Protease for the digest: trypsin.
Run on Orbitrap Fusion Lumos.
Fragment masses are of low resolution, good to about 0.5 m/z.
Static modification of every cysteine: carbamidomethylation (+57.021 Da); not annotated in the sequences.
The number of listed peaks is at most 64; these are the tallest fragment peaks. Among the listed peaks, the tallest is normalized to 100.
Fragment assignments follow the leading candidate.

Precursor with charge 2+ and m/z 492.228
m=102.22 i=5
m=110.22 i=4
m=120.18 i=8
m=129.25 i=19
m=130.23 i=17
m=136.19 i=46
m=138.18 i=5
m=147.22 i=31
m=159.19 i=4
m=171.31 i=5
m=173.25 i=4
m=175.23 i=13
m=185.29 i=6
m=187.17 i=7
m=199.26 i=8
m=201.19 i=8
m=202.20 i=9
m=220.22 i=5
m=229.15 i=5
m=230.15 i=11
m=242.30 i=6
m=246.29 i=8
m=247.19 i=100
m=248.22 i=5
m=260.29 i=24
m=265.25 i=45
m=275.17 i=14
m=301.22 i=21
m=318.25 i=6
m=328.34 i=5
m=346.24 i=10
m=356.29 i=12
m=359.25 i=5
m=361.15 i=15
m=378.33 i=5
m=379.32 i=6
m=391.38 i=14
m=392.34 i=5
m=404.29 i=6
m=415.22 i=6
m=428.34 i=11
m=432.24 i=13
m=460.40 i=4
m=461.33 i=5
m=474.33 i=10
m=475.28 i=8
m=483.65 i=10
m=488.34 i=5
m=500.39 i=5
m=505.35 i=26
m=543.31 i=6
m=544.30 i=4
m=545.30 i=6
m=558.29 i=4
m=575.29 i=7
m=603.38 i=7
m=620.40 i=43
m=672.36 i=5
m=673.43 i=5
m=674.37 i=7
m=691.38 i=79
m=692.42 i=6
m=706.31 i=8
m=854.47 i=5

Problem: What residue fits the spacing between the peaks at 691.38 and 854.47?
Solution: The gap comes to 163.09. The residue that fits is tyrosine (Y), residue mass 163.06.

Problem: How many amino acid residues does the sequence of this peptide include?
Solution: A total of 8 residues.

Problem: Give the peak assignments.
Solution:
102.22 a1
129.25 y1-H2O
136.19 Y immonium
147.22 y1
242.30 y2-H2O
260.29 y2
265.25 a2
275.17 b2-H2O
346.24 b3-H2O
391.38 y3
392.34 y3 13C
461.33 b4-H2O
488.34 y4-NH3
505.35 y4
575.29 b5-H2O
603.38 y5-NH3
620.40 y5
674.37 y6-NH3
691.38 y6
692.42 y6 13C
706.31 b6-H2O
854.47 y7

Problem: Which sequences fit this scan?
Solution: EYADNMLK (prob. 99%)

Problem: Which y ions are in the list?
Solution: y1, y2, y3, y4, y5, y6 and y7.

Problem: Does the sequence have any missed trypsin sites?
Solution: Count: 0.

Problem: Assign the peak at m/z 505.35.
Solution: m/z 505.35, ion y4, the last 4 residues (NMLK), charge 1+.